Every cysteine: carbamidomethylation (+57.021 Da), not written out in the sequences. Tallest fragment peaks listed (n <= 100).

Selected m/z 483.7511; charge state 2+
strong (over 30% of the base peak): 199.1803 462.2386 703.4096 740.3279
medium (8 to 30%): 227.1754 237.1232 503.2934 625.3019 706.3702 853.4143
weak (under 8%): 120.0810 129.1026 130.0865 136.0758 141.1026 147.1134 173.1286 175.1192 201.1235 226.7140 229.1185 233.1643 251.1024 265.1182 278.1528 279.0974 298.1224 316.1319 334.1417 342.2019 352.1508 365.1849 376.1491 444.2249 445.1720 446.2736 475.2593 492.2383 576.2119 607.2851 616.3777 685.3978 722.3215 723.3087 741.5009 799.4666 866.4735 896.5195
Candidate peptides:
1) LIDYPSMK, very strong, 99%
Modifications: none
Elemental formula: C44H71N9O13S
Calculated mass: 965.4892 Da
Precursor error: -1.6 ppm
Cleavages seen: 7 of 7
Protein match: SCY1-like protein 2 (SCYL2, Q6P3W7)
Organism: Homo sapiens
Neutral mass: 965.488 Da
Peptide ends: one end was not made by the enzyme
Order not fixed by the main ion series: none
Peak labels: 740.3279 = y6+, 199.1803 = a2+, 462.2386 = y4+, 625.3019 = y5+, 853.4143 = y7+, 227.1754 = b2+, 342.2019 = b3+, 136.0758 = immonium Y, 278.1528 = y2+, 444.2249 = y4-H2O+, 365.1849 = y3+, 722.3215 = y6-H2O+, 129.1026 = y1-H2O+, 147.1134 = y1+, 298.1224 = int. PSM-H2O, 607.2851 = y5-H2O+, 251.1024 = int. DY-CO, 316.1319 = int. PSM, 279.0974 = int. DY, 201.1235 = int. ID-CO, 723.3087 = y6-NH3+, 229.1185 = int. ID, 376.1491 = int. DYP, 130.0865 = y1-NH3+

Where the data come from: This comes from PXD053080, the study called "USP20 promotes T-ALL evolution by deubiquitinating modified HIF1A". The sample is from Homo sapiens. Sample details: material: cell lysate immunoprecipitate; genotype: USP20-Flag overexpression; treatment: anti-Flag (USP20-Flag) pull-down. Digestion enzyme: trypsin. Data acquired on Orbitrap Exploris 480. Processing: isotope clusters collapsed and converted to charge 1; other peaks left as measured.